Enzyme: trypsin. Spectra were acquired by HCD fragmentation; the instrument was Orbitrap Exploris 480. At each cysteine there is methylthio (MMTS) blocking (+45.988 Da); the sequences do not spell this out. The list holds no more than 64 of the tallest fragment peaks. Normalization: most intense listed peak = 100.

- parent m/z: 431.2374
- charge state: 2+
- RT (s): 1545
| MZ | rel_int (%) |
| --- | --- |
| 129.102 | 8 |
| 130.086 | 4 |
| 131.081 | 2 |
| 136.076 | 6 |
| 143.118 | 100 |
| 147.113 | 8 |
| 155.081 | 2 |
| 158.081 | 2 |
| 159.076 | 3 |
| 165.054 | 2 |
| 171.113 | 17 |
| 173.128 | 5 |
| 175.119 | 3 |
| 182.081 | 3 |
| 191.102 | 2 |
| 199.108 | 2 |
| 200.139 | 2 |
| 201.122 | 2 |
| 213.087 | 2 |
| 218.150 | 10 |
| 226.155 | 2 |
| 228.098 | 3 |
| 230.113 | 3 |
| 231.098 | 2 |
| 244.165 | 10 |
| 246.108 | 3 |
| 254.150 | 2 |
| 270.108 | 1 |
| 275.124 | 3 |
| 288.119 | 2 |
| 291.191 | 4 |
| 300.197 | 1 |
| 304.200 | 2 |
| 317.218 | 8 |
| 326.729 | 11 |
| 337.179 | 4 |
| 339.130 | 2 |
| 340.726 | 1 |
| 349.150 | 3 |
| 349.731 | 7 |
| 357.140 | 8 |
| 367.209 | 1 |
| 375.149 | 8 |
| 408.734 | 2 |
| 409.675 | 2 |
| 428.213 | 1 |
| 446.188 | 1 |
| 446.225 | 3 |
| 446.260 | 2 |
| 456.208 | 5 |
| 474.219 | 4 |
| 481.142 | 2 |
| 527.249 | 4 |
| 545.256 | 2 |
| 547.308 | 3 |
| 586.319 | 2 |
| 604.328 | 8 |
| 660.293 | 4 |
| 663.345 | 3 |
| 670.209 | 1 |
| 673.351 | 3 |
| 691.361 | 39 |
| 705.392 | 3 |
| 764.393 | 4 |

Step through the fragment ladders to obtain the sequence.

At charge 2+, a precursor m/z of 431.2374 gives a neutral mass of 860.460 Da.

Take water plus a proton (19.018) as the start and read the y series from the C-terminus:
y1 147.113: +128.095 = K
y2 218.150: +71.037 = A
y3 317.218: +99.068 = V
y4 446.260: +129.042 = E
y5 547.308: +101.048 = T
y6 604.328: +57.020 = G
y7 691.361: +87.033 = S
Subtract the last y ion from the whole peptide (MH+): 170.11 = a gap that fits A + V, or G + L/I (order open)

b series (read from the N-terminus; start 1.007, a proton):
b2 171.113: +170.106 = a gap that fits A + V, or G + L/I (order open)
b? 545.256: +374.143 = a stretch of undetermined residues
Step from the final b ion to the whole peptide (MH+ - H2O): 298.20 = a stretch of undetermined residues

Combined: [170.106 Da]SGTEVAK. These steps give only the mass of each gap.

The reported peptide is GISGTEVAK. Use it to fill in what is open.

170.106 = GI (calculated 170.106)
Its calculated mass is 860.460 Da, and the precursor gives 860.460.

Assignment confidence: 0.99
Ions assigned:
a2	143.118
y7	691.361
b2	171.113
y2	218.150
y1-H2O	129.102
y3	317.218
SGTE internal	375.149
y1	147.113
y6	604.328
b6-H2O	527.249
y7-H2O++	337.179
y1-NH3	130.086
GT internal	159.076
y5	547.308
SGT internal	246.108
SGT-H2O internal	228.098
y7-H2O	673.351
y2-NH3	201.122
y4	446.260
GT-CO internal	131.081
TE-H2O internal	213.087
b6	545.256
y6-H2O	586.319
TE internal	231.098
GTE internal	288.119
y2-H2O	200.139
GTE-H2O internal	270.108